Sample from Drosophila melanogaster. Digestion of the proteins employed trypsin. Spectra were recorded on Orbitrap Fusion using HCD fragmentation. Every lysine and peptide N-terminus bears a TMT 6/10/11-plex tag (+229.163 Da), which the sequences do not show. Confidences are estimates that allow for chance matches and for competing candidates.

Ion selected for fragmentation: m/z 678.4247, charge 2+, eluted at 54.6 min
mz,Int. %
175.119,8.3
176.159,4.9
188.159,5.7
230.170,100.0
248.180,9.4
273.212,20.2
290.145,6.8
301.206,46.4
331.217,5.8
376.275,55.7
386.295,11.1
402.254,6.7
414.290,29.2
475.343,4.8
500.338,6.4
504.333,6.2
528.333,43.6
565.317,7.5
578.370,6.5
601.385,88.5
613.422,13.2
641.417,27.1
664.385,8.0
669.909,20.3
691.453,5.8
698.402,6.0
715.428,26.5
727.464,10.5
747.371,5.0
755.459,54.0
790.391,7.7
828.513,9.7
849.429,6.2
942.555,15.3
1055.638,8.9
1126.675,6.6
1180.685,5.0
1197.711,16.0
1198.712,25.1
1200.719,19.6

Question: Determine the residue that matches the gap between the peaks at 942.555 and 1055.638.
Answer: The residue mass of leucine or isoleucine (L/I) is 113.084, which matches the gap of 113.083.

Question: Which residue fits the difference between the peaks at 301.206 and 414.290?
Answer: The gap equals 113.084 and corresponds to leucine or isoleucine (L/I), which has a residue mass of 113.084.

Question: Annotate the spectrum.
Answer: 376.275 (y1+), 504.333 (y2+), 601.385 (y3+), 715.428 (y4+), 828.513 (y5+), 942.555 (y6+), 1055.638 (y7+), 301.206 (b1+), 414.290 (b2+), 528.333 (b3+), 641.417 (b4+), 755.459 (b5+), 698.402 (y4-NH3+), 273.212 (a1+), 386.295 (a2+), 500.338 (a3+), 613.422 (a4+), 727.464 (a5+), 669.909 (precursor-NH3++), 230.170 (intact tag)

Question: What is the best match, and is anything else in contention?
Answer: AINLNPQK
Est. probability: 0.99
Probably mixed in: TAYVITTK (2+), giving 402.254 (b2+), 565.317 (b3+), 578.370 (y3+), 664.385 (b4+), 691.453 (y4+)